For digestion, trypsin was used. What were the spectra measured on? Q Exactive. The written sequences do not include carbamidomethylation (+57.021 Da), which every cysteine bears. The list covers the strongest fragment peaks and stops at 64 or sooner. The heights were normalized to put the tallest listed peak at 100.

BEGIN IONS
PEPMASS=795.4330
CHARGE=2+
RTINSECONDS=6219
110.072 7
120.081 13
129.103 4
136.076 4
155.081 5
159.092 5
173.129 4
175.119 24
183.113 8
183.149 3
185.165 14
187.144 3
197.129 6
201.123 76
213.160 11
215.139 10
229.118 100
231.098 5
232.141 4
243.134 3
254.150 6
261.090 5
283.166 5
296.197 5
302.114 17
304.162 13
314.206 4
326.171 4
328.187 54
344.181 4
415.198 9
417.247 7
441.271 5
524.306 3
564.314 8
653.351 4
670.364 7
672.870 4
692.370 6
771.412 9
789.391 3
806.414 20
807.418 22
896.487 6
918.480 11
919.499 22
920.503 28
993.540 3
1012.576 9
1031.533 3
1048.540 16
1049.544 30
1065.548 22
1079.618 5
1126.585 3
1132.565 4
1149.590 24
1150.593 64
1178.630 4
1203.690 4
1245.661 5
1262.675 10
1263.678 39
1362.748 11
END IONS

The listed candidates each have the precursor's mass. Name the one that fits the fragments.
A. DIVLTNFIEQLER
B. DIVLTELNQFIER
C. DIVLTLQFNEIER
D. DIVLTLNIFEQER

Select B (DIVLTELNQFIER).

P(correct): 0.99
Fragment annotation:
mz,ion
175.119,y_1
304.162,y_2
417.247,y_3
564.314,y_4
692.370,y_5
806.414,y_6
919.499,y_7
1048.540,y_8
1149.590,y_9
1262.675,y_10
229.118,b_2
328.187,b_3
441.271,b_4
789.391,y_6-NH3
1132.565,y_9-NH3
524.306,b_5-H2O
653.351,b_6-H2O
201.123,a_2
185.165,internal IV-CO
187.144,internal LT-CO
197.129,internal LT-H2O
213.160,internal IV
215.139,internal LT
231.098,internal TE
243.134,internal EL
296.197,internal VLT-H2O
314.206,internal VLT
326.171,internal LTE-H2O
344.181,internal LTE
120.081,imm. F